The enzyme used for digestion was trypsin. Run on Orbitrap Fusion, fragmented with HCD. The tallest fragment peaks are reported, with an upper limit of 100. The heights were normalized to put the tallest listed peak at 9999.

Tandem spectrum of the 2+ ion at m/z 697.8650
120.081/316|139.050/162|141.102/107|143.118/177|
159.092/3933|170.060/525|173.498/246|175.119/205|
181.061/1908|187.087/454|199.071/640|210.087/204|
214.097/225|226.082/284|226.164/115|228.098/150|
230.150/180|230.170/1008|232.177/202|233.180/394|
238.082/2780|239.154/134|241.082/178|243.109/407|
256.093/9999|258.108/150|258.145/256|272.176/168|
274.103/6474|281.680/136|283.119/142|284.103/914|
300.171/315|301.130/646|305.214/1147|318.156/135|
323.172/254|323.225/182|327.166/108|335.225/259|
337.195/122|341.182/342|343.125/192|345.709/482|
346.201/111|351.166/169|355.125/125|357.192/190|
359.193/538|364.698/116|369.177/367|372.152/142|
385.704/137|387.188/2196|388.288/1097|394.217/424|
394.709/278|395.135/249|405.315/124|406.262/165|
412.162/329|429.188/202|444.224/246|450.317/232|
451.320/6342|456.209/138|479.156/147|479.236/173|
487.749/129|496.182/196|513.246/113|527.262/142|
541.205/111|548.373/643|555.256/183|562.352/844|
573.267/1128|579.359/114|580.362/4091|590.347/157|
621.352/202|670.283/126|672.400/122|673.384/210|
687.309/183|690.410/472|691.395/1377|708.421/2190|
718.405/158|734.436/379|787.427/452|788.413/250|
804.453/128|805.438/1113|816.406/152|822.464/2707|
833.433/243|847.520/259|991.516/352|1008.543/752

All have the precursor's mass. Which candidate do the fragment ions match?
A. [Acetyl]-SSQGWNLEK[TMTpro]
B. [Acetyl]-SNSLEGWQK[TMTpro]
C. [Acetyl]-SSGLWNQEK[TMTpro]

[Acetyl]-SSGLWNQEK[TMTpro], option C.

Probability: 0.99
Fragment annotation:
y1 +K[TMTpro] 451.320
y2 +E 580.362
y3 +Q 708.421
y4 +N 822.464
y5 +W 1008.543
b3 +[Acetyl]-SSG 274.103
b4 +L 387.188
b5 +W 573.267
b6 +N 687.309
y2-H2O 562.352
y3-H2O 690.410
y3-NH3 691.395
y4-H2O 804.453
y4-NH3 805.438
y5-NH3 991.516
b2-H2O 199.071
b3-H2O 256.093
b4-H2O 369.177
b5-H2O 555.256
b6-NH3 670.283
a4 359.193
NQ internal 243.109
QE internal 258.108
SGL internal 258.145
LW-CO internal 272.176
LW internal 300.171
WN internal 301.130
GLW internal 357.192
NQE internal 372.152
WNQ internal 429.188
SGLW internal 444.224
imm. W 159.092
cleaved tag 305.214